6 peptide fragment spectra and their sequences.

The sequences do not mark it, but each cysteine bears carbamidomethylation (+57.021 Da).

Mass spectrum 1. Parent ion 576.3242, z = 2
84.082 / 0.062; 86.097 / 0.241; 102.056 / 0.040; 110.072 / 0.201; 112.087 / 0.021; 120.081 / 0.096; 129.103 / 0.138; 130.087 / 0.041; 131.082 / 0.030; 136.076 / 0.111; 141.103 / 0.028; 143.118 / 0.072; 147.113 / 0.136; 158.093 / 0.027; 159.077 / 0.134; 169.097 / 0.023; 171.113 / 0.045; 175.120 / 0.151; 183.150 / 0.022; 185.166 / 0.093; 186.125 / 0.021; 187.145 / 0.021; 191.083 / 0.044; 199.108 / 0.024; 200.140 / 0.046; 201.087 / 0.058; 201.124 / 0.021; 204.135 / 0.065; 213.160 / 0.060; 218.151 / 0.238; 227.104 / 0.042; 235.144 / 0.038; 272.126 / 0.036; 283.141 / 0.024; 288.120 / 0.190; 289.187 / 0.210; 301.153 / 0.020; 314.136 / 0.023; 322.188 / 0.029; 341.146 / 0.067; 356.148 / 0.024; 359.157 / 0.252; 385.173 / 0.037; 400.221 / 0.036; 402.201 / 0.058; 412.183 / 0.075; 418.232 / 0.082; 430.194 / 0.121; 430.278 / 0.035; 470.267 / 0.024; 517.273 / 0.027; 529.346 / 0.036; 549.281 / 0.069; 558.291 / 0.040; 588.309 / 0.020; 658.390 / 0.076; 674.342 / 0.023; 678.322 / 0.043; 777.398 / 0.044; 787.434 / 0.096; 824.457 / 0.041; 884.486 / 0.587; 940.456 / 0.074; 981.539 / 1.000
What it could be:
* VAPPEEVLAAR (almost certain, 99%)
Precursor error: -0.7 ppm
Fragment ions: 86.097 = imm L/I | 102.056 = imm E | 112.087 = imm R-NH3 | 141.103 = internal AP-CO | 143.118 = a2 | 158.093 = y1-NH3 | 169.097 = internal AP | 171.113 = b2 | 175.120 = y1 | 185.166 = internal VL-CO | 199.108 = internal PE-CO | 213.160 = internal VL | 227.104 = internal PE | 356.148 = internal PEE | 430.278 = y4 | 529.346 = y5 | 658.390 = y6 | 787.434 = y7 | 884.486 = y8 | 981.539 = y9

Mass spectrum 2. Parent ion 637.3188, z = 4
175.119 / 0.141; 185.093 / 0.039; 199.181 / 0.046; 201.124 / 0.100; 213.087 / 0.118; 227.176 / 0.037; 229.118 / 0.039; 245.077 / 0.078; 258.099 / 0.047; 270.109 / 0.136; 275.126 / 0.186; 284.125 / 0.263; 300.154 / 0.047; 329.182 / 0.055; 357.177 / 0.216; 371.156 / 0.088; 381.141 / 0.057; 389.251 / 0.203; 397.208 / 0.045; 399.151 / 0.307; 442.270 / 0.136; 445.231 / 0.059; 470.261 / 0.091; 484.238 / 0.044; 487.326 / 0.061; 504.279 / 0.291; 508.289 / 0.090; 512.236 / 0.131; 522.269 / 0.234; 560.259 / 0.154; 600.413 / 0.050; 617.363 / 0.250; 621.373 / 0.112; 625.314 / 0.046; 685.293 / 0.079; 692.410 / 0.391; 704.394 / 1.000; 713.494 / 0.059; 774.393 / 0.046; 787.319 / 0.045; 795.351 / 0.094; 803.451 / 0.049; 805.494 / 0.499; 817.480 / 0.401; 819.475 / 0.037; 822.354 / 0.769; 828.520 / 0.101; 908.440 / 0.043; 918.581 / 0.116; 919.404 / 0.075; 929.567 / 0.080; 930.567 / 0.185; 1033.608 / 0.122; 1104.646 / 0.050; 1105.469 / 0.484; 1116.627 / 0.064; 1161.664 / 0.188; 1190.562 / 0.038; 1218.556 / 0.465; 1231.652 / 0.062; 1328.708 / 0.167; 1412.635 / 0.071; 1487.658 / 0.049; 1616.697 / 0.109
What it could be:
* HHGIDFDPADLPDGELLSLDTLR (almost certain, 99%)
Precursor error: +0.5 ppm
Fragment ions: 175.119 = y1 | 185.093 = internal DP-CO | 199.181 = internal LL-CO | 201.124 = internal LS | 213.087 = internal DP | 227.176 = internal LL | 229.118 = internal ID | 270.109 = internal PDG | 275.126 = b2 | 284.125 = internal DPA | 300.154 = internal ADL | 389.251 = y3 | 397.208 = internal PADL | 399.151 = internal DPAD | 445.231 = b4 | 504.279 = y4 | 512.236 = internal PDGEL | 560.259 = b5 | 617.363 = y5 | 704.394 = y6 | 817.480 = y7 | 822.354 = b7 | 919.404 = b8 | 930.567 = y8 | 1105.469 = b10 | 1116.627 = y10 | 1190.562 = a11 | 1218.556 = b11 | 1231.652 = y11 | 1328.708 = y12 | 1412.635 = b13-H2O | 1487.658 = b14 | 1616.697 = b15

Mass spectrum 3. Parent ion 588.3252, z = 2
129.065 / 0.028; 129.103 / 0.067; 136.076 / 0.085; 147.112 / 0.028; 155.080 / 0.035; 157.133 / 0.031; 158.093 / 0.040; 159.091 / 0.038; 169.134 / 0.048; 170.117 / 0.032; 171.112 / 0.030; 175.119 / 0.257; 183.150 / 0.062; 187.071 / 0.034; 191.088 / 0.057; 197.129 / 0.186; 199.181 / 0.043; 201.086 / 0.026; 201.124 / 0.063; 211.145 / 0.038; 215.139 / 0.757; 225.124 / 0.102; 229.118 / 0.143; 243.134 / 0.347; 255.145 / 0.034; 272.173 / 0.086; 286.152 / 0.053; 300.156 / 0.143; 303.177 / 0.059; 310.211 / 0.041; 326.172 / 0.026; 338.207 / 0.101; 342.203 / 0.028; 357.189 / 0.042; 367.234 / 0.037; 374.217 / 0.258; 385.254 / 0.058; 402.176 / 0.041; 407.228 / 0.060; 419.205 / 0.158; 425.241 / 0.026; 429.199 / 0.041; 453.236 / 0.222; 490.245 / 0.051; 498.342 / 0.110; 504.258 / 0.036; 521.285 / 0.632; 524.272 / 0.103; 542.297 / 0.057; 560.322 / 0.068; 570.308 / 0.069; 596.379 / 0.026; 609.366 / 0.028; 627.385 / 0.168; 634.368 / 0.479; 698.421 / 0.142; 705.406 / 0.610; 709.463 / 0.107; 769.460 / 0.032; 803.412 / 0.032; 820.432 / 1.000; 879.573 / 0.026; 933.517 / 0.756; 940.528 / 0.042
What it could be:
* ELLDALFAQR (almost certain, 99%)
Precursor error: +1.0 ppm
Fragment ions: 158.093 = y1-NH3 | 175.119 = y1 | 187.071 = internal DA | 201.124 = internal LD-CO | 215.139 = a2 | 225.124 = b2-H2O | 229.118 = internal LD | 243.134 = b2 | 286.152 = y2-NH3 | 300.156 = internal LDA | 303.177 = y2 | 338.207 = b3-H2O | 342.203 = internal LLD | 357.189 = y3-NH3 | 374.217 = y3 | 453.236 = b4-H2O | 504.258 = y4-NH3 | 521.285 = y4 | 524.272 = b5-H2O | 634.368 = y5 | 705.406 = y6 | 803.412 = y7-NH3 | 820.432 = y7 | 933.517 = y8

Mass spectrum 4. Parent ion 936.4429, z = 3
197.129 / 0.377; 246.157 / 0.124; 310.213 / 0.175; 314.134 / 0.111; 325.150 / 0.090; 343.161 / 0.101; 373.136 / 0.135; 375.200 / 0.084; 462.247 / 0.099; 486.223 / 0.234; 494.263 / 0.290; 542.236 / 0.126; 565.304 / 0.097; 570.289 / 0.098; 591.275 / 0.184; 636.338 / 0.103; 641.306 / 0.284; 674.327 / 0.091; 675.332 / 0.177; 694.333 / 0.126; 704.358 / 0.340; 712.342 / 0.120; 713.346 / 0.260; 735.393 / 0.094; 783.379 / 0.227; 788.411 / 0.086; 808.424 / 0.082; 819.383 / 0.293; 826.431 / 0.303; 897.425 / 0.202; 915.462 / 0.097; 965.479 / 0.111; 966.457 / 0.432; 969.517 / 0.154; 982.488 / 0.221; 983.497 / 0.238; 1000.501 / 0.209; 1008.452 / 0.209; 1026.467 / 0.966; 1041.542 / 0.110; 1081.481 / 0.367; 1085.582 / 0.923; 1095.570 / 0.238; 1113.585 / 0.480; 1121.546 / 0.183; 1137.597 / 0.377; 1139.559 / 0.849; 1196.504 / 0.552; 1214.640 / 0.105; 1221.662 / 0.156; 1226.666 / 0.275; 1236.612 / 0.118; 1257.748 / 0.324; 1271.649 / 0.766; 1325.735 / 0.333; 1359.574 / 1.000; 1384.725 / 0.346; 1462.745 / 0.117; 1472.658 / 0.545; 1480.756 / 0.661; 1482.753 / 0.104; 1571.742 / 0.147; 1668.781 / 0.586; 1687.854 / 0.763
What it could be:
* EFQHVAANELPVLYDDFDLSEEAR (almost certain, 99%)
Precursor error: -0.6 ppm
Fragment ions: 197.129 = internal PV | 246.157 = y2 | 310.213 = internal LPV | 375.200 = y3 | 542.236 = b4 | 591.275 = y5 | 641.306 = b5 | 694.333 = b6-H2O | 704.358 = y6 | 712.342 = b6 | 783.379 = b7 | 819.383 = y7 | 897.425 = b8 | 966.457 = y8 | 1008.452 = b9-H2O | 1026.467 = b9 | 1081.481 = y9 | 1121.546 = b10-H2O | 1139.559 = b10 | 1196.504 = y10 | 1236.612 = b11 | 1359.574 = y11 | 1472.658 = y12 | 1571.742 = y13 | 1668.781 = y14

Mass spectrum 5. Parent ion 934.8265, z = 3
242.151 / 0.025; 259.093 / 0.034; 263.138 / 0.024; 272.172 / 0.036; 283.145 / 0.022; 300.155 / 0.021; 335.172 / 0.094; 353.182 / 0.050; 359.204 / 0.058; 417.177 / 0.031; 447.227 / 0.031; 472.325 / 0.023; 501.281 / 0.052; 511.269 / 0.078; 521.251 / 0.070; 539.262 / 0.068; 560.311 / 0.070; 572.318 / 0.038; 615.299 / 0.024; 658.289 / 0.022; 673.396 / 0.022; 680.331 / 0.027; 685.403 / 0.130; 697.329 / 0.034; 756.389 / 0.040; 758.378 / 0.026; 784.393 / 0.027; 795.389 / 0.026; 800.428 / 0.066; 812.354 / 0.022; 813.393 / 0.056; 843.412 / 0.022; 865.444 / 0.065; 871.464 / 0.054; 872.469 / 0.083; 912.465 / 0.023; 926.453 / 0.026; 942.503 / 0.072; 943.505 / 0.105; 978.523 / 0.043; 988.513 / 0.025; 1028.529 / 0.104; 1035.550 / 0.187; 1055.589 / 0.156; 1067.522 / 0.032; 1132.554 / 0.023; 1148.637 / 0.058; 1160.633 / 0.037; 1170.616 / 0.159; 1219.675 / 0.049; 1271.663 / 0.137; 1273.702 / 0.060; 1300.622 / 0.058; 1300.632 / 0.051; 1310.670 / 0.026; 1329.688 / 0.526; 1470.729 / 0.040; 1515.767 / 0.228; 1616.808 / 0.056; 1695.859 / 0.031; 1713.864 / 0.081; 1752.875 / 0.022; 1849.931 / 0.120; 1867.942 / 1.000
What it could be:
* TPATSANLGPGFDALGLALGLYDDVVVR (highly likely, 90%)
Precursor error: -0.8 ppm
Fragment ions: 242.151 = a3 | 353.182 = b4-H2O | 472.325 = y4 | 756.389 = b8 | 865.444 = y7 | 978.523 = y8 | 1035.550 = y9 | 1148.637 = y10 | 1219.675 = y11 | 1300.622 = b14 | 1470.729 = b16

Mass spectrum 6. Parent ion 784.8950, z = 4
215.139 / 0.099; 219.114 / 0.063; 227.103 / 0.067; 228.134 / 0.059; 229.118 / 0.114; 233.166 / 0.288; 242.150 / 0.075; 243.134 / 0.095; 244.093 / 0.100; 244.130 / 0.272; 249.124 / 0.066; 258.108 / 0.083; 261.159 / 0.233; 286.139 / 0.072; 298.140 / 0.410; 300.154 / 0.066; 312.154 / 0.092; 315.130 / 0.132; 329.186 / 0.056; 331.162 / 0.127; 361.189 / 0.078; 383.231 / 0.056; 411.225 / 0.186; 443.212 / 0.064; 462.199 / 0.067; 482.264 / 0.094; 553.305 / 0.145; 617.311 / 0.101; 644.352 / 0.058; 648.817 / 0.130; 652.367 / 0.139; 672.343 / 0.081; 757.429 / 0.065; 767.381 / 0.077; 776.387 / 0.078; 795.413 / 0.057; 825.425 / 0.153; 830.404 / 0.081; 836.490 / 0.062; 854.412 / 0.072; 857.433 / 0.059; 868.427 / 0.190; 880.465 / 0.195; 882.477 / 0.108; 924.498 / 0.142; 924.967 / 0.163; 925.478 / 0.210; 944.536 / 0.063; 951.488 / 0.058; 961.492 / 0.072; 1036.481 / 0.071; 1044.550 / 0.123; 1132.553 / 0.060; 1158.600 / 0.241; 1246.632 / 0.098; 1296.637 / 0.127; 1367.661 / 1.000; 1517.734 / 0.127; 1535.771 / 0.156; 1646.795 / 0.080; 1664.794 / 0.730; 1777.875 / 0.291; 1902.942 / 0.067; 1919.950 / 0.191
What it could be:
* LFEGAGHLVQEDAPAELAAVLAAFAGADASGPA (highly likely, 90%)
Precursor error: -0.1 ppm
Fragment ions: 215.139 = internal EL-CO | 219.114 = internal AF | 228.134 = internal VQ | 233.166 = a2 | 242.150 = internal AAV | 243.134 = internal EL | 244.093 = internal GAD | 244.130 = y3 | 258.108 = internal QE | 261.159 = b2 | 298.140 = internal PAE | 315.130 = internal EGAG | 331.162 = y4 | 361.189 = internal AAFA | 411.225 = internal PAEL | 482.264 = internal PAELA | 648.817 = b12^2+ | 825.425 = b8 | 924.498 = b9 | 924.967 = b18^2+ | 951.488 = b19-H2O^2+ | 1246.632 = b25^2+ | 1296.637 = b12 | 1367.661 = b13 | 1517.734 = b15-H2O | 1535.771 = b15 | 1646.795 = b16-H2O | 1664.794 = b16 | 1777.875 = b17 | 1902.942 = b19-NH3 | 1919.950 = b19

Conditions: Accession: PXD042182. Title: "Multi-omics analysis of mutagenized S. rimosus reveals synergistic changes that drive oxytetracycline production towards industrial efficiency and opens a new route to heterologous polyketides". The sample material stems from Streptomyces rimosus subsp. rimosus. Enzyme: trypsin. What were the spectra measured on? Q Exactive HF. Fragment peaks have been charge-reduced to 1+ wherever their charge could be determined.